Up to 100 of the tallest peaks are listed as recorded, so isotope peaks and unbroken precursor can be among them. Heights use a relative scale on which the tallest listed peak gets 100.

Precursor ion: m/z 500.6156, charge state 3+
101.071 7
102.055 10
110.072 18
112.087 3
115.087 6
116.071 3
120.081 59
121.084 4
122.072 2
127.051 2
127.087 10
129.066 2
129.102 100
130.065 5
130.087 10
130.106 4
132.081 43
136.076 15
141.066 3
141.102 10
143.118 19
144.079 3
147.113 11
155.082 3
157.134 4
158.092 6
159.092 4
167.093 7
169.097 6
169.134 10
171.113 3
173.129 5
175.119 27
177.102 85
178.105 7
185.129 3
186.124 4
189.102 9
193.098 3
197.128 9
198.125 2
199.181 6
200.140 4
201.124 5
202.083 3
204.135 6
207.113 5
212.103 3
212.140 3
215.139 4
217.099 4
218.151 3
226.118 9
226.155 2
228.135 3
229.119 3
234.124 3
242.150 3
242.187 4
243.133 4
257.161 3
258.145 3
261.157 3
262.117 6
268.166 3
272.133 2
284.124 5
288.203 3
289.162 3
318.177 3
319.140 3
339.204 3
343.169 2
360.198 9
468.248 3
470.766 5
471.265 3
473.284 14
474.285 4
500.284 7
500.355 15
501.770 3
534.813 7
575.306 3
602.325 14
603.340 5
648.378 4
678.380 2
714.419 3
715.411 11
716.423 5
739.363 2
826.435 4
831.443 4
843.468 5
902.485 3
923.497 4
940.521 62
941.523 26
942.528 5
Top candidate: [+57.0215]-FGGIKPQLEIANR (0.90)
Mass error: -0.4 ppm
Explained intensity: 46%
Backbone bonds with an ion: 12 of 12
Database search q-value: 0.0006
Fragment annotation: 175.119 is y1, 289.162 is y2, 360.198 is y3, 473.284 is y4, 602.325 is y5, 715.411 is y6, 843.468 is y7, 940.521 is y8, 470.766 is y8 2+, 534.813 is y9 2+, 648.378 is y12 2+, 262.117 is b2, 319.140 is b3, 158.092 is y1-NH3, 272.133 is y2-NH3, 343.169 is y3-NH3, 826.435 is y7-NH3, 923.497 is y8-NH3, 177.102 is a1, 234.124 is a2, 228.135 is int(GGI), 339.204 is int(PQL), 468.248 is int(PQLE), 101.071 is immonium Q, 102.055 is immonium E, 112.087 is immonium R-NH3, 120.081 is immonium F, 121.084 is immonium F iso1, 178.105 is a1 iso1, 471.265 is y8 2+ iso1, 474.285 is y4 iso1, 941.523 is y8 iso1, 942.528 is y8 iso2

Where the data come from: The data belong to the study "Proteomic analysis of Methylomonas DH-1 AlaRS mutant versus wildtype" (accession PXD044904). Species: Methylomonas sp. Recorded for this sample: strain: DH-1; material: cells; medium: nitrate mineral salts medium with 20% methane. Enzymatic digestion was performed using trypsin. Instrument and fragmentation method: Q Exactive Plus, HCD.